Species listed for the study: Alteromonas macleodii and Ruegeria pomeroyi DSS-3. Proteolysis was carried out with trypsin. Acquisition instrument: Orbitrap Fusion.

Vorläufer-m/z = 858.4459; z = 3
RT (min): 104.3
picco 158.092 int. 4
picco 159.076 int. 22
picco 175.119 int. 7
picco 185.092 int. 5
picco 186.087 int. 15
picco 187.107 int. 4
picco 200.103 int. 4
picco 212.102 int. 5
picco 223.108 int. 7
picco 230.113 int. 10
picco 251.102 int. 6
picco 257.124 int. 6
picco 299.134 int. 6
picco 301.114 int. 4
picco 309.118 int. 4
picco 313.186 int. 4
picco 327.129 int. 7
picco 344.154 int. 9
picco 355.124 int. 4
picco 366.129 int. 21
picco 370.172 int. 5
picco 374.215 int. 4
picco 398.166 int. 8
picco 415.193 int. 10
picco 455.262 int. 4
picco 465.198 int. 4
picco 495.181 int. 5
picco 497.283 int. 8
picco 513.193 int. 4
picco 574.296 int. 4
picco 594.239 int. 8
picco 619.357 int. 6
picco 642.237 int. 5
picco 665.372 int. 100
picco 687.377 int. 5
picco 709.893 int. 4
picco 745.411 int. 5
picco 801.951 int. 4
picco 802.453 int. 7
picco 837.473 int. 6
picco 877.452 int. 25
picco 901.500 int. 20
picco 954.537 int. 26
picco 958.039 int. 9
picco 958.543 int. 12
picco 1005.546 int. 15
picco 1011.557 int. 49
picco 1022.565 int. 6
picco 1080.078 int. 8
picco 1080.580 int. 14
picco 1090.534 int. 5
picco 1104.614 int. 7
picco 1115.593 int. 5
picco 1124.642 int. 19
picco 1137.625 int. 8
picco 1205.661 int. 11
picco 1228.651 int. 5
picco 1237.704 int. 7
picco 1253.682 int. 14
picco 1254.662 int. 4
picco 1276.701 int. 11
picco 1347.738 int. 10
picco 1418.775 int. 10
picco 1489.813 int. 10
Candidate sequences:
* SAANADELGAALAAAATVKPDPAPGPAR: almost certain
Mods: none | Monoisotopic mass: 2572.3245 Da | Protein match: von Willebrand factor type A domain protein (SPO2221, Q5LRA8) | Organism: Ruegeria pomeroyi
Marked peaks: 175.12 (y1 +R), 497.28 (y5), 665.37 (y7 +PA), 877.45 (y9 +PD), 1005.55 (y10 +K), 1104.61 (y11 +V), 1205.66 (y12 +T), 1276.70 (y13 +A), 1347.74 (y14 +A), 1418.78 (y15 +A), 709.89 (y15^2), 1489.81 (y16 +A), 745.41 (y16^2), 801.95 (y17^2 +L), 837.47 (y18^2 +A), 901.50 (y20^2 +GA), 958.04 (y21^2 +L), 1022.57 (y22^2 +E), 1080.08 (y23^2 +D), 1115.59 (y24^2 +A), 159.08 (b2 +SA), 230.11 (b3 +A), 344.15 (b4 +N), 415.19 (b5 +A), 158.09 (y1-17), 212.10 (b3-18), 327.13 (b4-17), 398.17 (b5-17), 513.19 (b6-17), 642.24 (b7-17), 186.09 (internal AN), 200.10 (internal GAA), 257.12 (internal AAN), 301.11 (internal NAD), 313.19 (internal LGAA), 802.45 (y17^2 13C), 958.54 (y21^2 13C), 1080.58 (y23^2 13C)
Probable co-eluting peptide: SYDVEIGPGLIAEAGAR [z=2] - 251.10 (b2), 366.13 (b3), 374.22 (y4), 465.20 (b4), 574.30 (y6), 594.24 (b5), 687.38 (y7), 954.54 (y10), 1011.56 (y11), 1124.64 (y12), 1253.68 (y13)